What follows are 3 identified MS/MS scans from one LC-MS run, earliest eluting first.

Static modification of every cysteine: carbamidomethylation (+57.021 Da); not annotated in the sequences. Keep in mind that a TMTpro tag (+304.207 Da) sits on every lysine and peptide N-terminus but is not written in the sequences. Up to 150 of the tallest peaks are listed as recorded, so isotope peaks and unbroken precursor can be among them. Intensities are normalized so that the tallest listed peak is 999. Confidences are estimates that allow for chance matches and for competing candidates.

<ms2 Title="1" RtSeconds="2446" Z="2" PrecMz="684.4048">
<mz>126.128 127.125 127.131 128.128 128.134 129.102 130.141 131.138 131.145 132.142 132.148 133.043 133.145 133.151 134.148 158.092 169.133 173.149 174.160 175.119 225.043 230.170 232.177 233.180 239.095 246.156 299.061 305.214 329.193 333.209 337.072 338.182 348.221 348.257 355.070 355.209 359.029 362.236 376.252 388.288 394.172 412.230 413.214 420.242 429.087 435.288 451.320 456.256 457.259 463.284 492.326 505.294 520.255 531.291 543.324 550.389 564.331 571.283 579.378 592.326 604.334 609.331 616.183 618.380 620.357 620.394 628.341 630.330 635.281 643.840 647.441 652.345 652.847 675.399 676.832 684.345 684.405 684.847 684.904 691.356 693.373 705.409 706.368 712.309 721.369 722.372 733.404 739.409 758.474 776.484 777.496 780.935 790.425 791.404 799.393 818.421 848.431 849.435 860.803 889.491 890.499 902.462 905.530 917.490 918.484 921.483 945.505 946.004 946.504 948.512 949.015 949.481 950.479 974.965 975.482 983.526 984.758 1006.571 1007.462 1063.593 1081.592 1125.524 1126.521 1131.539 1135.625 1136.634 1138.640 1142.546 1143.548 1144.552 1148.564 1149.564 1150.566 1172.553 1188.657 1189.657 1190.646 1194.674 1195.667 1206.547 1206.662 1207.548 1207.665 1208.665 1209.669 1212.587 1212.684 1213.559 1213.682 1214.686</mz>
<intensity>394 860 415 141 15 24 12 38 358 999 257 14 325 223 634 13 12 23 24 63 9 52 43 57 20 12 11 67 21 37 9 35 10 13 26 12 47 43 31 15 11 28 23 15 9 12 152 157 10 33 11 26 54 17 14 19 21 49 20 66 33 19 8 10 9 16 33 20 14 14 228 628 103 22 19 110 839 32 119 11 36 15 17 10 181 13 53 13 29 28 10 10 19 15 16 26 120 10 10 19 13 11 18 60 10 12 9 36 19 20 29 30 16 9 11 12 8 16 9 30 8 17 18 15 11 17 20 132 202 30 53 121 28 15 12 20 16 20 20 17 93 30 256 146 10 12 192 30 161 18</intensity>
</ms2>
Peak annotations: 126.13 (tag reporter), 127.13 (tag reporter), 127.13 (tag reporter), 128.13 (tag reporter), 128.13 (tag reporter), 130.14 (tag reporter), 131.14 (tag reporter), 131.15 (tag reporter), 132.14 (tag reporter), 132.15 (tag reporter), 133.15 (tag reporter), 133.15 (tag reporter), 134.15 (tag reporter), 305.21 (tag ion), 362.24 (b1), 435.29 (a2), 451.32 (y1), 463.28 (b2), 550.39 (y2), 564.33 (a3), 592.33 (b3), 647.44 (y3), 675.40 (precursor-H2O^2+), 684.41 (precursor^2+), 684.90 (precursor^2+ isotope), 693.37 (a4), 721.37 (b4), 722.37 (b4 isotope), 758.47 (y4-H2O), 776.48 (y4), 790.43 (a5), 818.42 (b5), 889.49 (a6), 890.50 (a6 isotope), 905.53 (y5), 917.49 (b6), 1006.57 (y6)
Suggested sequence: GTEEPVK
Match confidence: 99%
Calculated mass: 1366.7953 Da
Backbone bonds with an ion: 6 of 6
Organism: Mus musculus
Precursor neutral mass: 1366.795 Da
Stretches of unproven order: none

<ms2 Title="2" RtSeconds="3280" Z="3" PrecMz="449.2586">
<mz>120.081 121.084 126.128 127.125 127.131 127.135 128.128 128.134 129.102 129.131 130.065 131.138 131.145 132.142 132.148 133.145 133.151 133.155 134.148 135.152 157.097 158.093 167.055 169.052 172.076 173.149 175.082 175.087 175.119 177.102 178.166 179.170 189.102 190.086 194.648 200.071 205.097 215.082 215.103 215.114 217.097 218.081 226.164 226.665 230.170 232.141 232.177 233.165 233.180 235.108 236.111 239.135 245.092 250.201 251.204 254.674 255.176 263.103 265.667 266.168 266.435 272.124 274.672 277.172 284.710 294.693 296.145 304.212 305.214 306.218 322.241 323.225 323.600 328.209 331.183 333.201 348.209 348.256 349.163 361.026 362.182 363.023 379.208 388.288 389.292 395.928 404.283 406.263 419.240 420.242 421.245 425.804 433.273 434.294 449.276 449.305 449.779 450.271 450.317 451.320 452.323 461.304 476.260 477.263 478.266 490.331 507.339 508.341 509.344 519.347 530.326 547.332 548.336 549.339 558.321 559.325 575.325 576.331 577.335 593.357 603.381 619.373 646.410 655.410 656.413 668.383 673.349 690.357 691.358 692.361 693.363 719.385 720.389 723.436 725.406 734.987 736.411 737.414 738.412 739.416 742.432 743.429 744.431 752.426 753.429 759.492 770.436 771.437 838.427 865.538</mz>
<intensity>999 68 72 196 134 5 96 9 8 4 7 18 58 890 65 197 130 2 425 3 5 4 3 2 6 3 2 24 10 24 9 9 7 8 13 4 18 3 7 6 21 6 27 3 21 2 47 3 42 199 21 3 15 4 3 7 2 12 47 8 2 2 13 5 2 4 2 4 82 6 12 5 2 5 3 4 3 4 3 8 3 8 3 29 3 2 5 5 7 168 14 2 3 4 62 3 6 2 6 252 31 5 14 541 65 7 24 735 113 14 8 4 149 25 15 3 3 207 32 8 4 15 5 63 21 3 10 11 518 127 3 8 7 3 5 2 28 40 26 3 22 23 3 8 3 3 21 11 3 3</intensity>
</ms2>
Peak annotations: 120.08 (imm. F), 121.08 (imm. F isotope), 126.13 (tag reporter), 127.13 (tag reporter), 127.13 (tag reporter), 127.14 (tag reporter), 128.13 (tag reporter), 128.13 (tag reporter), 129.10 (int(GV-CO)), 129.13 (tag reporter), 131.14 (tag reporter), 131.15 (tag reporter), 132.14 (tag reporter), 132.15 (tag reporter), 133.15 (tag reporter), 133.15 (tag reporter), 133.16 (tag reporter), 134.15 (tag reporter), 135.15 (tag reporter), 157.10 (int(GV)), 177.10 (int(FG-CO)), 205.10 (int(FG)), 215.10 (int(VD)), 226.16 (y1^2+), 226.67 (y1^2+ isotope), 235.11 (int(DF-CO)), 236.11 (int(DF-CO) isotope), 254.67 (y2^2+), 255.18 (y2^2+ isotope), 263.10 (int(DF)), 272.12 (int(GVD)), 305.21 (tag ion), 306.22 (tag ion isotope), 328.21 (y3^2+), 420.24 (b1), 421.25 (b1 isotope), 434.29 (y1-NH3), 451.32 (y1), 452.32 (y1 isotope), 477.26 (b2), 478.27 (b2 isotope), 490.33 (y2-H2O), 508.34 (y2), 509.34 (y2 isotope), 548.34 (a3), 549.34 (a3 isotope), 558.32 (b3-H2O), 559.33 (b3-H2O isotope), 576.33 (b3), 577.34 (b3 isotope), 655.41 (y3), 656.41 (y3 isotope), 673.35 (b4-H2O), 691.36 (b4), 692.36 (b4 isotope), 693.36 (b4 2nd isotope), 752.43 (y4-H2O), 753.43 (y4-H2O isotope), 770.44 (y4), 771.44 (y4 isotope), 838.43 (b5)
Suggested sequence: DGVDFGK
Match confidence: 99%
Calculated mass: 1344.7535 Da
Backbone bonds with an ion: 6 of 6
Organism: Mus musculus
Precursor neutral mass: 1344.754 Da
Stretches of unproven order: none

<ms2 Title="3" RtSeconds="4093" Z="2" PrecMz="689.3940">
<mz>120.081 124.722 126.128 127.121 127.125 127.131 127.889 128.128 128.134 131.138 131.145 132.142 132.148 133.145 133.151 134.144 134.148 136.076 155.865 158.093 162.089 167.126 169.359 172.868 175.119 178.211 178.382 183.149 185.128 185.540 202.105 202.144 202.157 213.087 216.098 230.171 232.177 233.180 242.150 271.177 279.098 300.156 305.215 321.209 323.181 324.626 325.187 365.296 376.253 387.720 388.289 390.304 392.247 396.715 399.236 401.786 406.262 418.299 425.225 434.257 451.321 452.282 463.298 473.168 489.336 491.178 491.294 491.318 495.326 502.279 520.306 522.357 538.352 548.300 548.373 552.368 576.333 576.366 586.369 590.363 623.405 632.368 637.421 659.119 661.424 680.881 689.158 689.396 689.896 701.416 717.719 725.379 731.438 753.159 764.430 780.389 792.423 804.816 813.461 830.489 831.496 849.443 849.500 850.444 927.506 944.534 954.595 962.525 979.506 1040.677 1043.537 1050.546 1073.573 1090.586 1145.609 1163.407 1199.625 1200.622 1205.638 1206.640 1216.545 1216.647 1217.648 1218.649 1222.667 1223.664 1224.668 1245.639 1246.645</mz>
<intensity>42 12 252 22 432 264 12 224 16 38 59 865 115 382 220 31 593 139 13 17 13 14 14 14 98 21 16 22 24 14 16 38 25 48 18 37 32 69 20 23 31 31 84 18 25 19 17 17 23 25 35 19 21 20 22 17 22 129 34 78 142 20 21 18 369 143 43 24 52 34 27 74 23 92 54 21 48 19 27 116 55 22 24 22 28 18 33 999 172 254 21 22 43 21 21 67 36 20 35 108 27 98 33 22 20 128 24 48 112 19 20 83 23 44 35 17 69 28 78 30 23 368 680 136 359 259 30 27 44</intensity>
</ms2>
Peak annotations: 120.08 (imm. F), 126.13 (tag reporter), 127.12 (tag reporter), 127.13 (tag reporter), 127.13 (tag reporter), 128.13 (tag reporter), 128.13 (tag reporter), 131.14 (tag reporter), 131.15 (tag reporter), 132.14 (tag reporter), 132.15 (tag reporter), 133.15 (tag reporter), 133.15 (tag reporter), 134.14 (tag reporter), 134.15 (tag reporter), 158.09 (y1-NH3), 175.12 (y1), 271.18 (y2-NH3), 305.22 (tag ion), 399.24 (y3-NH3), 406.26 (a1), 434.26 (b1), 520.31 (a2), 548.30 (b2), 586.37 (y5), 680.88 (precursor-NH3^2+), 689.40 (precursor^2+), 689.90 (precursor^2+ isotope), 764.43 (a4), 792.42 (b4), 813.46 (y7-NH3), 830.49 (y7), 831.50 (y7 isotope), 849.44 (b5), 850.44 (b5 isotope), 927.51 (y8-NH3), 944.53 (y8), 962.53 (b6), 1090.59 (b7)
Suggested sequence: ENPFGIQIR
Match confidence: 99%
Calculated mass: 1376.7737 Da
Backbone bonds with an ion: 7 of 8
Organism: Mus musculus
Precursor neutral mass: 1376.773 Da
Stretches of unproven order: P3-F4

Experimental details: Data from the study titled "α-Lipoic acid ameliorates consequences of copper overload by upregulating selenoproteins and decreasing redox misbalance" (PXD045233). In terms of species, the sample is from Mus musculus. The study tests whether alpha-lipoic acid (LA) mitigates copper overload in mouse 3T3-L1 preadipocytes lacking the copper transporter Atp7a, comparing it with the copper chelator bathocuproinedisulfonate (BCS). Wild type and Atp7a knockout cells were treated with or without LA or BCS for 10 days, and their proteomes were compared by TMT-labelled and DIA proteomics. Cells lysed in RIPA buffer; proteins reduced, alkylated, TCA/acetone precipitated and digested; TMTpro labelling without fractionation; Orbitrap Fusion Lumos / Exploris 480 LC-MS/MS. Sample details: strain: 3T3-L1; material: preadipocytes; method: TMTpro labelling, no fractionation. Proteolysis: trypsin. Fragmentation = HCD.